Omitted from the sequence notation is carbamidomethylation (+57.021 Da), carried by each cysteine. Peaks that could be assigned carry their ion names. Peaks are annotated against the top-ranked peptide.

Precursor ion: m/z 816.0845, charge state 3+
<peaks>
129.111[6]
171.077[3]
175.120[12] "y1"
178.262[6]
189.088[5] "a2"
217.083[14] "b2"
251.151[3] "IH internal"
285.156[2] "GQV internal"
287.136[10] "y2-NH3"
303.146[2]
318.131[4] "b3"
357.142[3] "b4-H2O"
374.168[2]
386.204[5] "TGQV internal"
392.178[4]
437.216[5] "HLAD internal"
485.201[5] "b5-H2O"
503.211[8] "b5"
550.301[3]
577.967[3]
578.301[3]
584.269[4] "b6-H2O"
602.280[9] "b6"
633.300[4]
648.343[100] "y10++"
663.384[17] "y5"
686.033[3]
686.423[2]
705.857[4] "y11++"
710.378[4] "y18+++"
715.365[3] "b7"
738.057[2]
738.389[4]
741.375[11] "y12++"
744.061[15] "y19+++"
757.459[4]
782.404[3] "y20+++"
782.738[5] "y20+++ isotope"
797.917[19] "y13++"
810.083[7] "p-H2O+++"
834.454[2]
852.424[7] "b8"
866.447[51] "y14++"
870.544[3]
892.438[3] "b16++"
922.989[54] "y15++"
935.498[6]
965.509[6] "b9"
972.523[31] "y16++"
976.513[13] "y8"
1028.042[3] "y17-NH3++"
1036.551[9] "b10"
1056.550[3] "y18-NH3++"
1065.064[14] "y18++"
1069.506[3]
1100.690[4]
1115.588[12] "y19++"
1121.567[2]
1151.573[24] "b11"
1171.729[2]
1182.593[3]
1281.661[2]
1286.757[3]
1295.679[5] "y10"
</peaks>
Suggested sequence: TDTGQVIHLADYRPTDFVLER - 99%
PTMs: none
Calculated mass: 2445.2288 Da
Precursor error: +1.2 ppm
Intensity explained: 86%
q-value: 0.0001
From protein: Aminopeptidase N (pepN, Q2KAN3)
Position in protein: 3-23
Taxon: Rhizobium etli

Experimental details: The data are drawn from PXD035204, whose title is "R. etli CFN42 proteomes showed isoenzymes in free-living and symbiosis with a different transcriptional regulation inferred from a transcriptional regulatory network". The sample was taken from Rhizobium etli CFN 42. Experimental condition: strain: CFN42; material: free-living cells; setting: free-living culture; time: 6 h growth; medium: minimal medium with ammonium chloride and succinate. The peptides come from proteins digested with trypsin. The fragmentation method was HCD, and the measurements were made on LTQ.